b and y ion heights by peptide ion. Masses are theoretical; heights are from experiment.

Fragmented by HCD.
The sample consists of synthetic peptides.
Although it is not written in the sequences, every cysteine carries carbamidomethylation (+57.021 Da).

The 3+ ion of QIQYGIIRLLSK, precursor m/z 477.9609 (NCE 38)
147.113 = 69 "y1"
234.145 = 100 "y2"
242.150 = 29 "b2"
308.711 = 2 "y5^2+"
347.229 = 14 "y3"
365.253 = 26 "y6^2+"
421.795 = 17 "y7^2+"
450.305 = 71 "y8^2+"
460.313 = 12 "y4"
531.837 = 50 "y9^2+"
595.866 = 10 "y10^2+"
616.414 = 33 "y5"
643.385 = 12 "b11^2+"
729.498 = 79 "y6"
842.582 = 17 "y7"
899.604 = 90 "y8"
1062.667 = 29 "y9"

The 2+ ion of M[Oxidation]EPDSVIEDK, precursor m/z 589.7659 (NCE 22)
147.113 = 2 "y1"
262.140 = 5 "y2"
277.085 = 57 "b2"
391.182 = 5 "y3"
451.727 = 19 "y8^2+"
489.165 = 1 "b4"
504.266 = 5 "y4"
603.335 = 2 "y5"
675.265 = 2 "b6"
690.367 = 4 "y6"
788.349 = 2 "b7"
805.394 = 3 "y7"
902.447 = 100 "y8"
917.392 = 2 "b8"
1031.489 = 3 "y9"

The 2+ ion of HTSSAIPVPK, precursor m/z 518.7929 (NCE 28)
147.113 = 12 "y1"
239.114 = 23 "b2"
244.166 = 100 "y2"
326.146 = 2 "b3"
347.680 = 7 "b7^2+"
440.287 = 16 "y4"
484.215 = 7 "b5"
597.299 = 36 "b6"
694.352 = 3 "b7"
711.440 = 3 "y7"
793.420 = 43 "b8"
798.472 = 25 "y8"
890.473 = 1 "b9"
899.520 = 18 "y9"

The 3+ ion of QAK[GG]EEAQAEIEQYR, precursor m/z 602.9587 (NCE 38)
175.119 = 31 "y1"
200.103 = 19 "b2"
338.182 = 18 "y2"
442.241 = 4 "b3"
466.241 = 48 "y3"
595.283 = 95 "y4"
708.367 = 100 "y5"
771.363 = 5 "b6"
837.410 = 73 "y6"
908.447 = 81 "y7"
1036.506 = 10 "y8"
1107.543 = 4 "y9"

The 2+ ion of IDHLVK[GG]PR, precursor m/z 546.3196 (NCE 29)
175.119 = 3 "y1"
229.118 = 3 "b2"
272.172 = 17 "y2"
366.177 = 54 "b3"
432.264 = 100 "y6^2+"
479.261 = 18 "b4"
489.778 = 40 "y7^2+"
514.310 = 35 "y3"
578.330 = 11 "b5"
613.378 = 91 "y4"
726.462 = 68 "y5"
820.468 = 7 "b6"
863.521 = 9 "y6"
978.548 = 6 "y7"

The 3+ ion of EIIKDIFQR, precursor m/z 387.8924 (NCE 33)
175.119 = 39 "y1"
225.627 = 5 "y3^2+"
243.134 = 2 "b2"
303.178 = 76 "y2"
403.730 = 21 "y6^2+"
450.246 = 100 "y3"
460.272 = 3 "y7^2+"
563.330 = 37 "y4"
599.340 = 3 "b5"
678.357 = 69 "y5"
806.452 = 14 "y6"

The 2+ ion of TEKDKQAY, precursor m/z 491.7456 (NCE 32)
182.081 = 90 "y1"
231.098 = 57 "b2"
253.118 = 39 "y2"
365.690 = 15 "b6^2+"
376.701 = 25 "y6^2+"
401.209 = 35 "b7^2+"
441.222 = 8 "y7^2+"
474.219 = 23 "b4"
509.272 = 14 "y4"
602.314 = 21 "b5"
624.299 = 21 "y5"
730.373 = 27 "b6"
752.394 = 100 "y6"
801.410 = 23 "b7"
881.436 = 14 "y7"

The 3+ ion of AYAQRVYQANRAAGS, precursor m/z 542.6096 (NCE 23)
106.050 = 2 "y1"
163.071 = 2 "y2"
235.108 = 13 "b2"
306.145 = 2 "b3"
345.190 = 2 "b6^2+"
426.722 = 1 "b7^2+"
469.228 = 2 "y9^2+"
490.751 = 3 "b8^2+"
526.270 = 1 "b9^2+"
575.290 = 3 "y6"
596.813 = 5 "y11^2+"
646.327 = 8 "y7"
660.842 = 16 "y12^2+"
661.342 = 7 "b11^2+"
689.373 = 3 "b6"
696.361 = 100 "y13^2+"
696.860 = 40 "b12^2+"
732.379 = 7 "b13^2+"
760.889 = 5 "b14^2+"
774.385 = 4 "y8"
777.892 = 7 "y14^2+"
852.436 = 2 "b7"
937.449 = 2 "y9"

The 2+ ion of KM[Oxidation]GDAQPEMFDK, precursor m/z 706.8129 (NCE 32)
147.113 = 45 "y1"
262.140 = 48 "y2"
276.138 = 9 "b2"
409.208 = 42 "y3"
448.186 = 11 "b4"
540.249 = 35 "y4"
642.765 = 3 "y11^2+"
647.282 = 36 "b6"
669.291 = 6 "y5"
766.344 = 100 "y6"
873.377 = 16 "b8"
894.403 = 5 "y7"
965.440 = 25 "y8"
1004.418 = 11 "b9"
1137.488 = 51 "y10"
1151.486 = 4 "b10"
1266.513 = 4 "b11"
1284.524 = 17 "y11"

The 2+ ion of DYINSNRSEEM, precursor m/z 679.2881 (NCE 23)
150.058 = 24 "y1"
279.101 = 100 "y2"
392.182 = 34 "b3"
408.144 = 2 "y3"
483.701 = 4 "y8^2+"
495.176 = 4 "y4"
506.225 = 8 "b4"
540.241 = 48 "b9^2+"
593.257 = 5 "b5"
604.763 = 31 "b10^2+"
621.775 = 4 "y10^2+"
651.277 = 6 "y5"
765.320 = 13 "y6"
852.352 = 36 "y7"
863.401 = 11 "b7"
950.433 = 7 "b8"
966.395 = 98 "y8"
1079.475 = 66 "b9"
1208.518 = 17 "b10"

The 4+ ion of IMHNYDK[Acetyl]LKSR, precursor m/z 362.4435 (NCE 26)
175.119 = 8 "y1"
252.169 = 2 "y4^2+"
262.151 = 18 "y2"
337.221 = 26 "y5^2+"
382.191 = 2 "b3"
390.246 = 19 "y3"
394.735 = 19 "y6^2+"
395.874 = 9 "b9^3+"
401.547 = 100 "y9^3+"
445.228 = 93 "y10^3+"
476.267 = 31 "y7^2+"
503.330 = 16 "y4"
533.288 = 67 "y8^2+"
593.308 = 12 "b9^2+"
601.817 = 43 "y9^2+"
673.436 = 7 "y5"
788.462 = 15 "y6"
951.526 = 3 "y7"

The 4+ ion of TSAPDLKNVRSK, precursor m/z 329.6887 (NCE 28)
147.113 = 20 "y1"
189.087 = 7 "b2"
234.145 = 3 "y2"
282.184 = 25 "y7^3+"
302.182 = 10 "y5^2+"
352.877 = 100 "y9^3+"
366.230 = 44 "y6^2+"
376.556 = 4 "y10^3+"
390.246 = 7 "y3"
422.772 = 49 "y7^2+"
480.285 = 41 "y8^2+"
489.314 = 16 "y4"
528.812 = 99 "y9^2+"
564.330 = 4 "y10^2+"
603.357 = 63 "y5"
731.452 = 27 "y6"
844.536 = 16 "y7"
959.563 = 10 "y8"

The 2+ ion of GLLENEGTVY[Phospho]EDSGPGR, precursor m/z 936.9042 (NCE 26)
171.113 = 7 "b2"
284.197 = 16 "b3"
329.193 = 11 "y3"
386.215 = 8 "y4"
473.247 = 11 "y5"
656.325 = 12 "b6"
717.316 = 18 "y7"
730.788 = 9 "y13^2+"
795.309 = 16 "y14^2+"
851.851 = 16 "y15^2+"
960.346 = 100 "y8"
1059.414 = 56 "y9"
1160.462 = 44 "y10"
1217.483 = 97 "y11"
1346.526 = 33 "y12"
1460.569 = 45 "y13"

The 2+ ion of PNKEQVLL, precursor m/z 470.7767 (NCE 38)
132.102 = 79 "y1"
212.103 = 82 "b2"
235.124 = 13 "b4^2+"
245.186 = 76 "y2"
299.153 = 13 "b5^2+"
340.198 = 44 "b3"
348.687 = 24 "b6^2+"
469.241 = 58 "b4"
597.299 = 100 "b5"
696.367 = 58 "b6"
809.452 = 10 "b7"